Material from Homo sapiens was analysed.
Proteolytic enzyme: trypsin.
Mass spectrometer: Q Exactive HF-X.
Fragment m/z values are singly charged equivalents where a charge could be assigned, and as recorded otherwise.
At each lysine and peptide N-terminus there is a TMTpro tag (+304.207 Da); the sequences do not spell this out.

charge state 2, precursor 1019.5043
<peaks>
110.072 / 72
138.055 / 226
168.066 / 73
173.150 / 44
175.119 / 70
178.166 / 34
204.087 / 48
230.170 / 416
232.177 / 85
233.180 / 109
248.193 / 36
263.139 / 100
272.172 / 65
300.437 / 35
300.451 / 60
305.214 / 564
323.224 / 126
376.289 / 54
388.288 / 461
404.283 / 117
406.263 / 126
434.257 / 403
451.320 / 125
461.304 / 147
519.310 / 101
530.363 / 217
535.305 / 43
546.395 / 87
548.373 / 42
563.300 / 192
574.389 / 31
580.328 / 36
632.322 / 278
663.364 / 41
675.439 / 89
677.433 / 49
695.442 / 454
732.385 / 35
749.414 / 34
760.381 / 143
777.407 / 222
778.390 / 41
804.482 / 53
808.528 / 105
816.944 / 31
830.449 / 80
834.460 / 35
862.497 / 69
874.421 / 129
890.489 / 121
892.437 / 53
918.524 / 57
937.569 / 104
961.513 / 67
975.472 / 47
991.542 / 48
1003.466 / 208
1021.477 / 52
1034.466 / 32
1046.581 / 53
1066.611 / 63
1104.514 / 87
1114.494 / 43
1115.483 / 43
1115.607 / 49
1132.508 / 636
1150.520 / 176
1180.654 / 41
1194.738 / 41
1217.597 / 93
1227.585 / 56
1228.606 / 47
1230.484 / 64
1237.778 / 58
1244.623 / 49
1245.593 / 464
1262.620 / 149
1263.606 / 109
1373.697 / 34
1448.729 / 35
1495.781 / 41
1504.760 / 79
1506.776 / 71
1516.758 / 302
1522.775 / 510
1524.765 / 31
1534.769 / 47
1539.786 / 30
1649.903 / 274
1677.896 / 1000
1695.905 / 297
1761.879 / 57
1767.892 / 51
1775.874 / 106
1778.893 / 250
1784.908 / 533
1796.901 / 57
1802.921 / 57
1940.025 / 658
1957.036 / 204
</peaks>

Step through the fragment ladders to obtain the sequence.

The neutral mass is 2036.994 Da for the 2+ precursor at m/z 1019.5043.

y ladder, starting at 19.018 for water plus a proton, read from the C-terminus:
y2 263.139: +244.121 = a gap consistent with F + P, or L/I + M
y3 695.442: +432.303 = K(+304.21)
y4 808.528: +113.086 = L/I
y5 937.569: +129.041 = E
y6 1066.611: +129.042 = E
y7 1180.654: +114.043 = N
MH+ minus the last y ion: 857.35 = a gap of unknown composition

Stepping through the b ions from the N-terminus, beginning from a proton (1.007):
b1 434.257: +433.250 = E with the terminal +304.21
b2 563.300: +129.043 = E
b? 1230.484: +667.184 = a gap of unknown composition
b? 1775.874: +545.390 = a gap consistent with K(+304.21) + L/I
Subtracting water and the last b ion from MH+: 244.12 = a gap consistent with F + P, or L/I + M

Between the cleavages of b 563.300 and y 1180.654, by the precursor mass: 295.05 = a gap of unknown composition

Reading, N- to C-terminus: EE{295.05}NEELK{244.121} (unresolved stretches are given as masses). L = Leu or Ile.

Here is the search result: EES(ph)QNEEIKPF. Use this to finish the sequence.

295.05 Da is S(ph)Q, whose residues add up to 295.057.
244.121 Da is PF, whose residues add up to 244.121.
Its calculated mass is 2036.995 Da, and the precursor gives 2036.994.

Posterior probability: 99%
Marked peaks: 263.139 [y2], 305.214 [whole tag], 406.263 [a1], 434.257 [b1], 535.305 [a2], 563.300 [b2], 632.322 [b3-H3PO4], 675.439 [int. EIK], 677.433 [y3-H2O], 695.442 [y3], 760.381 [b4-H3PO4], 804.482 [int. EEIK], 808.528 [y4], 874.421 [b5-H3PO4], 937.569 [y5], 1003.466 [b6-H3PO4], 1066.611 [y6], 1132.508 [b7-H3PO4], 1180.654 [y7], 1230.484 [b7], 1245.593 [b8-H3PO4], 1506.776 [y10-H3PO4], 1677.896 [b9-H3PO4], 1775.874 [b9]